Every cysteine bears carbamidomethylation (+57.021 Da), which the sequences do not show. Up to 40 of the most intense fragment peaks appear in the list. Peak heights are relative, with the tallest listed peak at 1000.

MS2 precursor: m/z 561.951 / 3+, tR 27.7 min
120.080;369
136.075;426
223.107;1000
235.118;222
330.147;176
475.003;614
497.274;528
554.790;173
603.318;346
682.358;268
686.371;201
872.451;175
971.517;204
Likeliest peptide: SYDIPHVWPEDVVK
Confidence: 90%
Modifications: none | Chemical formula: C79H114N18O23 | Calculated monoisotopic mass: 1682.8304 Da | Matched intensity: 58% | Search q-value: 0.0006 | Measured neutral mass: 1682.831 Da | Stretches of unproven order: S1-I4, P9-K14
What each peak is: a2 at 223.107, immonium Y at 136.075, y10++ at 603.318, internal PH at 235.118, y8 at 971.517, y6 at 686.371, y7 at 872.451, y9++ at 554.790

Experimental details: Proteins were subjected to digestion with trypsin. Spectrometer: Orbitrap Astral.